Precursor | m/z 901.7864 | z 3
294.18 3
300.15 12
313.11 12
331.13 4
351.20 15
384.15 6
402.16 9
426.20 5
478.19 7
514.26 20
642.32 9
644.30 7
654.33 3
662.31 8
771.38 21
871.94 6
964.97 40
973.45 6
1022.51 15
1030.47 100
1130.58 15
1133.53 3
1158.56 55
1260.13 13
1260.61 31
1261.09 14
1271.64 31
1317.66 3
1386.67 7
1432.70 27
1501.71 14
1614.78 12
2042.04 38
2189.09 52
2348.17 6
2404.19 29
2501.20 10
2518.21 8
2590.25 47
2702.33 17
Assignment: IADGSAFLGEKLDDIKGAMEQYGFK
Estimated confidence: very strong, 99%
Molecular formula: C121H187N29O39S; Monoisotopic mass: 2702.3262 Da; Precursor error: +4.1 ppm; Cleavages seen: 19 of 24; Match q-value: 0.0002; Species: Nitrososphaera viennensis; Observed mass: 2702.337 Da
Annotation:
294.18 3 y2
300.15 12 b3
313.11 12 unassigned
331.13 4 internal-ADGS
351.20 15 y3
384.15 6 unassigned
402.16 9 unassigned
426.20 5 b5-18
478.19 7 internal-EQYG
514.26 20 y4
642.32 9 y5
644.30 7 b7-18
654.33 3 unassigned
662.31 8 b7
771.38 21 y6
871.94 6 y15(2+)
964.97 40 y17(2+)
973.45 6 y8
1022.51 15 b20-18(2+)
1030.47 100 y9
1130.58 15 y20(2+)
1133.53 3 unassigned
1158.56 55 y10
1260.13 13 unassigned
1260.61 31 unassigned
1261.09 14 unassigned
1271.64 31 y11
1317.66 3 b13
1386.67 7 y12
1432.70 27 b14
1501.71 14 y13
1614.78 12 y14
2042.04 38 y18
2189.09 52 y19
2348.17 6 unassigned
2404.19 29 y22
2501.20 10 y23-18
2518.21 8 unassigned
2590.25 47 y24
2702.33 17 unassigned

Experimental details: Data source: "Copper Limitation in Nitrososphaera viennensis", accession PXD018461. Material from Nitrososphaera viennensis EN76 was analysed. The digest was prepared with trypsin. The measurements were made on Q Exactive Plus. Multiply charged fragments may be listed at their singly charged m/z, since the data were charge-deconvoluted.